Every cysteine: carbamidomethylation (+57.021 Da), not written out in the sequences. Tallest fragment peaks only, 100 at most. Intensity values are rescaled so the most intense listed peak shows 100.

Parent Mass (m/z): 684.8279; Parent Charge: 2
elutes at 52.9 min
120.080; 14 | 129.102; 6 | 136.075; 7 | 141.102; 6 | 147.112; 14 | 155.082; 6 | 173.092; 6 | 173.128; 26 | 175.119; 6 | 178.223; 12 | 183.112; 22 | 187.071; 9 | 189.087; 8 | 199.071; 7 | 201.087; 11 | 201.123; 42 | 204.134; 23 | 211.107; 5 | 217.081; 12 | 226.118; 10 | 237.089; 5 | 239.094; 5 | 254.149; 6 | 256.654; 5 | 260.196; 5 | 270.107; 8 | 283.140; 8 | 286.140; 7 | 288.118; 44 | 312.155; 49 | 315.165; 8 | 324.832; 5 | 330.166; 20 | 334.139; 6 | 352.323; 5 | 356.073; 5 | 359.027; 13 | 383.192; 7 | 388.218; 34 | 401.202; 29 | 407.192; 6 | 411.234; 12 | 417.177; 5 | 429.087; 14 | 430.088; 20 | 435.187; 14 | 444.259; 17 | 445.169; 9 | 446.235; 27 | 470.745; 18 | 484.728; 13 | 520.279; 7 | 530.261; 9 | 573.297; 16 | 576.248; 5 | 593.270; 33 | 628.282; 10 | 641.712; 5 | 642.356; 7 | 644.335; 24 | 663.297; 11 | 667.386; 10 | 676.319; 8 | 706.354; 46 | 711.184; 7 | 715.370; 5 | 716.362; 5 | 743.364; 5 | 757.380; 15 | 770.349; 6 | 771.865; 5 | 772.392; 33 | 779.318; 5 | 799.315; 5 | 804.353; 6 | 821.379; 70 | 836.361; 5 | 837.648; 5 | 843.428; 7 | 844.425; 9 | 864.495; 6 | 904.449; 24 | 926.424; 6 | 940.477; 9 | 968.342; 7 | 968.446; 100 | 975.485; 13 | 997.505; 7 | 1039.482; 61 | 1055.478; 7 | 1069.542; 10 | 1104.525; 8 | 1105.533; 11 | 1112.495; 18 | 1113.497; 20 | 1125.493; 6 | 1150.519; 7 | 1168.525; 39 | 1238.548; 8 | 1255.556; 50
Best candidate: ISEAFDLM[Oxidation]NQGK
How sure: 99%
Formula: C58H93N15O21S
Theoretical neutral mass: 1367.6391 Da
Precursor error: +1.6 ppm
Cleavages seen: 10 of 11
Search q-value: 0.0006
Source protein: All-trans-retinol dehydrogenase [NAD(+)] ADH4 (ADH4, P08319)
Organism: Homo sapiens
Precursor neutral mass: 1367.641 Da
Residues whose order the peaks leave open: N9-Q10
Assignments:
- y1, 147.112
- y2, 204.134
- y4, 446.235
- y5, 593.270
- y6, 706.354
- y7, 821.379
- y8, 968.446
- y8²⁺, 484.728
- y9, 1039.482
- y10, 1168.525
- y11, 1255.556
- y11²⁺, 628.282
- b2, 201.123
- b3, 330.166
- b4, 401.202
- b6, 663.297
- y1-H2O, 129.102
- y3-NH3, 315.165
- y5-NH3, 576.248
- y6-CH4SO, 642.356
- y7-CH4SO, 757.380
- y7-NH3, 804.353
- y8-CH4SO, 904.449
- y9-CH4SO, 975.485
- y10-CH4SO, 1104.525
- y10-H2O, 1150.519
- b2-H2O, 183.112
- b3-H2O, 312.155
- b4-H2O, 383.192
- b5-H2O, 530.261
- a2, 173.128
- internal-EA-CO, 173.092
- internal-SE-CO, 189.087
- internal-SE-H2O, 199.071
- internal-EA, 201.087
- internal-SE, 217.081
- internal-SEA-H2O, 270.107
- internal-SEA, 288.118
- internal-AFD, 334.139
- internal-SEAF, 435.187
- imm F, 120.080
- y10-CH4SO isotope, 1105.533

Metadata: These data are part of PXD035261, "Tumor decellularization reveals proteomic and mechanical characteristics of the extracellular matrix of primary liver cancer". Species sampled: Homo sapiens. The protein sample was treated with trypsin for digestion. Fragmentation was carried out by HCD, with Orbitrap Fusion Lumos as the instrument.